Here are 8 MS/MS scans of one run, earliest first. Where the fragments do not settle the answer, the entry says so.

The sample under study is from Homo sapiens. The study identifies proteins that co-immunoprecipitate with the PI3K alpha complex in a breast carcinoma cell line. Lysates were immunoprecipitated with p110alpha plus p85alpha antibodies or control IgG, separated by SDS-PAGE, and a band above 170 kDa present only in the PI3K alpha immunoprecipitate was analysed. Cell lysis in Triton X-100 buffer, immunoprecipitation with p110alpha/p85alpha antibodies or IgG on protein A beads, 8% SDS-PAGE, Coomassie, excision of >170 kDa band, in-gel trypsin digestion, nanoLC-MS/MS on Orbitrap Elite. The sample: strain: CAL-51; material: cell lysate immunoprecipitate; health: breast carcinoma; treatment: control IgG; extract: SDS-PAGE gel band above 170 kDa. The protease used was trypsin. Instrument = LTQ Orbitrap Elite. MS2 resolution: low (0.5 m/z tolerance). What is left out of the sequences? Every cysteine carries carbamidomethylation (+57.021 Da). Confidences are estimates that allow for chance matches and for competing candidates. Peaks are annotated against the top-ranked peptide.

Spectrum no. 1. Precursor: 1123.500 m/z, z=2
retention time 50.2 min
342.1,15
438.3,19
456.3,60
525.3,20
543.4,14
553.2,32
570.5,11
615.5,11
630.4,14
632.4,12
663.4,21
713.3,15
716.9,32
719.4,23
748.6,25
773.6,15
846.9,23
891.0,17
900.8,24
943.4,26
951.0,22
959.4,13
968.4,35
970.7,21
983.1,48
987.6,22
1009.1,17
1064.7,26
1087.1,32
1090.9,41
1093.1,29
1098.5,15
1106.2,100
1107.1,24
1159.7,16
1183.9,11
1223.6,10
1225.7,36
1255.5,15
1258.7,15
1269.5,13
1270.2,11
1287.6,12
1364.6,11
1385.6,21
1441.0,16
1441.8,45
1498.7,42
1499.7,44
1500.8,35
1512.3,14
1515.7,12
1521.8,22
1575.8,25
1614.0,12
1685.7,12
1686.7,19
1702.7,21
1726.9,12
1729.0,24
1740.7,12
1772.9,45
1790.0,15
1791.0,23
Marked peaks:
456.3	y4
1772.9	b17-H2O
1499.7	y14
1500.8	y14 iso1
1575.8	b15
900.8	y17²⁺
1729.0	y16
719.4	a7
1791.0	b17
987.6	y9
970.7	y9-NH3
1686.7	b16-NH3
438.3	y4-H2O
1159.7	y11
543.4	y5
959.4	b9
1287.6	y12
1685.7	b16-H2O
632.4	b6
615.5	b6-NH3
Proposed peptide: FQGNANDPDQN(deam)GNTTQSPPSR
Estimated confidence: uncertain
Alternative assignments: FQGNANDPDQNGNTTQSPPSR as its M+1 isotope, outside chance; FQGNANDPDQNGN(deam)TTQSPPSR, outside chance

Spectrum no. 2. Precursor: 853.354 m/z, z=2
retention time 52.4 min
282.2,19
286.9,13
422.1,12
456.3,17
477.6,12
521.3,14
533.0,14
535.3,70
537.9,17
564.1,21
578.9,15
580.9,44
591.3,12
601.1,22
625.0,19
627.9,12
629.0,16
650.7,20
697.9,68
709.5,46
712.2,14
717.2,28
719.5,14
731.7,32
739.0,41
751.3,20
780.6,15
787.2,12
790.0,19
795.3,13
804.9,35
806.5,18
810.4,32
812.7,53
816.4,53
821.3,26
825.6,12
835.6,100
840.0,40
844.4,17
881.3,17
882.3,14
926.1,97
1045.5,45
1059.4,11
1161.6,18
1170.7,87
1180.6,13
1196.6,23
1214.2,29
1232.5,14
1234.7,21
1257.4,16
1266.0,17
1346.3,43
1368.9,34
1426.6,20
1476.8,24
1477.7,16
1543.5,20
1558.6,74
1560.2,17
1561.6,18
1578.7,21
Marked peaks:
1170.7	b10
1558.6	b13
535.3	y4
1346.3	y11
810.4	y6
1426.6	b12-NH3
806.5	b7-H2O
456.3	b4-NH3
881.3	y7
1232.5	y10
422.1	y3
Proposed peptide: KTENGMYACDLCDK as its M+1 isotope
Estimated confidence: secure
Alternative assignments: none

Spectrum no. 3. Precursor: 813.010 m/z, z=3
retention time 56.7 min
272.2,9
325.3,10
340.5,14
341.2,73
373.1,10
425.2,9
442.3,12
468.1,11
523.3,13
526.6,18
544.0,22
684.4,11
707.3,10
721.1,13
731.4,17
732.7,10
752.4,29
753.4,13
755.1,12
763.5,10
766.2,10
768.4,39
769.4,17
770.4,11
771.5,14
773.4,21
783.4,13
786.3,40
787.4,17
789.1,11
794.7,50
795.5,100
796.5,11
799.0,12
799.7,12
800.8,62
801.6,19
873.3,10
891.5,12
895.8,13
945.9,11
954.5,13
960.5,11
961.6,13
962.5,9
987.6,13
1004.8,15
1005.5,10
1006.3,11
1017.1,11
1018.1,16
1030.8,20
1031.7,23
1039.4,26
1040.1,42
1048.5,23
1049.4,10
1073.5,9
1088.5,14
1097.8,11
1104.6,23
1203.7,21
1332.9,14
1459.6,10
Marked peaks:
795.5	b15²⁺
341.2	y3
786.3	b8-H2O
1104.6	b11
1048.5	b20²⁺
544.0	b11-H2O²⁺
1203.7	y11
773.4	y14²⁺
731.4	y7
787.4	b8-H2O iso1
1088.5	y10
954.5	b18²⁺
891.5	b9
442.3	y4
960.5	y9
1005.5	b10
Proposed peptide: QDTSSEGVSNVEDQNDSDSTPPK as its M+1 isotope
Estimated confidence: probable
Alternative assignments: none

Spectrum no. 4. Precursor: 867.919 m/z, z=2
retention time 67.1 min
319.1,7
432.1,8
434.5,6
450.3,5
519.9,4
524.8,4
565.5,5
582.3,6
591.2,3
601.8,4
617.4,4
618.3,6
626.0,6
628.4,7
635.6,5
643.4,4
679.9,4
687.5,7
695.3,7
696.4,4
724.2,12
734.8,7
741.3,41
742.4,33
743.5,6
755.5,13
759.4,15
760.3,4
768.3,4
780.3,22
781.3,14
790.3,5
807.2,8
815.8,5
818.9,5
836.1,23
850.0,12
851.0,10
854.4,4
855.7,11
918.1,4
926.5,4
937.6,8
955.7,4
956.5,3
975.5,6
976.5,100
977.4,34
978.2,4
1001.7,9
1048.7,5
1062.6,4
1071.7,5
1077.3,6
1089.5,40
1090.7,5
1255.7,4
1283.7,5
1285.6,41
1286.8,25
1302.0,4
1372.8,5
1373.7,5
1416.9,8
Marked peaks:
976.5	y10
741.3	b7-H2O
1285.6	y13
1089.5	y11
977.4	y10 iso1
1286.8	y13 iso1
780.3	y8
759.4	b7
937.6	b9-H2O
432.1	b4-H2O
319.1	y3
628.4	b6-H2O
1372.8	y14
1090.7	y11 iso1
1283.7	b13-H2O
1373.7	y14 iso1
450.3	b4
643.4	y13²⁺
760.3	b7 iso1
Proposed peptide: M(ox)TNSPVLPVGSTTN(deam)GSR
Estimated confidence: probable
Alternative assignments: none

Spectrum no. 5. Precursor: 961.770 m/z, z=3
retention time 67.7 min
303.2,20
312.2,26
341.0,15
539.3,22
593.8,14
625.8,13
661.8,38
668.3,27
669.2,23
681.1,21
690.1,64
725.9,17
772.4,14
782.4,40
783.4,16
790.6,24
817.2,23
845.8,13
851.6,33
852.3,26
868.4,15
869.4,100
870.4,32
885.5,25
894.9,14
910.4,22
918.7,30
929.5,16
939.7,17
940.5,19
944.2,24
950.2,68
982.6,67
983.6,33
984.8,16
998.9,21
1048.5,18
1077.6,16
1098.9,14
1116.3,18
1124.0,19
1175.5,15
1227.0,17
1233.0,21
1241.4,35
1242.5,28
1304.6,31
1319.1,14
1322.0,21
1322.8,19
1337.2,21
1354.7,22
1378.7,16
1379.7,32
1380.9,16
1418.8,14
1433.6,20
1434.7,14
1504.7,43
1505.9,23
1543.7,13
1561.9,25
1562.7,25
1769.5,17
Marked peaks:
869.4	y8
982.6	y9
690.1	y13²⁺
1504.7	b13
782.4	y7
661.8	y12²⁺
1241.4	b22²⁺
983.6	y9 iso1
870.4	y8 iso1
1304.6	b11
918.7	y17²⁺ or y25³⁺
668.3	y6
312.2	b3-H2O
885.5	b16-H2O²⁺
1561.9	b14 or y15-NH3
1505.9	b13 iso1
1354.7	b25²⁺
539.3	y5
681.1	y13-H2O²⁺
1322.0	y12
303.2	y3
1433.6	b12
1322.8	y12 iso1
1378.7	y13
783.4	y7 iso1
1175.5	b10
1434.7	b12 iso1
1319.1	b24²⁺
772.4	b14-H2O²⁺
1543.7	b14-H2O
Proposed peptide: EAEERDSTEQEEAGPEILSNEHVGAR as its M+1 isotope
Estimated confidence: outside chance
Alternative assignments: EAEERDSTEQEEAGPEILSN(deam)EHVGAR, outside chance

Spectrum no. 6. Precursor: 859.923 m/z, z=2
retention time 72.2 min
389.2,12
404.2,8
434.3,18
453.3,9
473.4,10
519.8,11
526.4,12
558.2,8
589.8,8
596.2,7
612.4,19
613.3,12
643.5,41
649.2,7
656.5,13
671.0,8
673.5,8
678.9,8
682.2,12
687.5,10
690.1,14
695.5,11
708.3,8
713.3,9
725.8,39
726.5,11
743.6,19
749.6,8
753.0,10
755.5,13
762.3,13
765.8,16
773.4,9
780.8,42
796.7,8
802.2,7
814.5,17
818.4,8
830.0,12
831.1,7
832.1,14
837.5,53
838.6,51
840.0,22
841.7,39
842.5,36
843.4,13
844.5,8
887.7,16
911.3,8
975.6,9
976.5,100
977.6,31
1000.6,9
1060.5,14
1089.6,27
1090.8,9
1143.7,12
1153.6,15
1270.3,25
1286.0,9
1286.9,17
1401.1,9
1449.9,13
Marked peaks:
976.5	y10
780.8	y8
643.5	y13²⁺
977.6	y10 iso1
1089.6	y11
743.6	b7
612.4	b6-H2O
434.3	y4 or b4
726.5	b7-NH3
1286.0	y13 or b13
Proposed peptide: MTNSPVLPVGSTTN(deam)GSR
Estimated confidence: uncertain
Alternative assignments: none

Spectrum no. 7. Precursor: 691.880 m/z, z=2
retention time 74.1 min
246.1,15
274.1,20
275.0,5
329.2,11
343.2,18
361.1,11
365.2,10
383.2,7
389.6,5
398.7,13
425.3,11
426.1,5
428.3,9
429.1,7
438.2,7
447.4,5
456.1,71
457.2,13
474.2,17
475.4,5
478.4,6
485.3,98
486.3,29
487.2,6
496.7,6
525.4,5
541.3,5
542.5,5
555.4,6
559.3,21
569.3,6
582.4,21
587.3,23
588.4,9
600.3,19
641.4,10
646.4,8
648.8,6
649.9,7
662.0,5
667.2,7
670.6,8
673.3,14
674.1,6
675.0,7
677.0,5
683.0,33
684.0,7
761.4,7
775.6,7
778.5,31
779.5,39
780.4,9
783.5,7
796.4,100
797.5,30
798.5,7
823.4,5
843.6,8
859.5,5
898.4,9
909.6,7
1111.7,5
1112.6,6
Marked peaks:
796.4	y7
485.3	y4
456.1	b4-H2O
683.0	prec-H2O²⁺
797.5	y7 iso1
486.3	y4 iso1
587.3	b5
582.4	y5-H2O
559.3	a5
274.1	b2
600.3	y5
343.2	b3-H2O
474.2	b4
246.1	a2
457.2	b4-H2O iso1
398.7	y7²⁺
361.1	b3
898.4	b8
428.3	y3
588.4	b5 iso1
783.5	b7
909.6	y8
555.4	y10²⁺
569.3	b5-H2O
1111.7	b10
Proposed peptide: CISLIPVN(deam)GRPR
Estimated confidence: probable
Alternative assignments: CISLIPVNGR(cit)PR, outside chance

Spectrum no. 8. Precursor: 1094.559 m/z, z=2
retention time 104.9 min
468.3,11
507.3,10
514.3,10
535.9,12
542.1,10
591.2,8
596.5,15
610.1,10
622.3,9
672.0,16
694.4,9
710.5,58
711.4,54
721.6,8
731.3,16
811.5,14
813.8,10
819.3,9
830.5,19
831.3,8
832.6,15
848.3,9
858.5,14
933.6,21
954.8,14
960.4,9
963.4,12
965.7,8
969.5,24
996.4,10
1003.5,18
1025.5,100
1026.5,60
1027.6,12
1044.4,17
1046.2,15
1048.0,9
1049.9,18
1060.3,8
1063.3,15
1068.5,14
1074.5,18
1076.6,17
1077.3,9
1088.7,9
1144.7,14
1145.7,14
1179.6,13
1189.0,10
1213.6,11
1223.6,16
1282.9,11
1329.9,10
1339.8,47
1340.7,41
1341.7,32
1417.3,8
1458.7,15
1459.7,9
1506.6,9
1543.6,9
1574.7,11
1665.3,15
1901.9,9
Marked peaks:
1025.5	y10
1026.5	y10 iso1
710.5	y7
1339.8	y14
1340.7	y14 iso1
830.5	b8-H2O
1145.7	b12-NH3
1144.7	b12-H2O
1574.7	b16
1282.9	y13
507.3	b5
848.3	b8
622.3	b6
Proposed peptide: QASYGDLIGASVPAFPPPSANK as its M+1 isotope
Estimated confidence: probable
Alternative assignments: QASYGDLIGASVPAFPPPSAN(deam)K, outside chance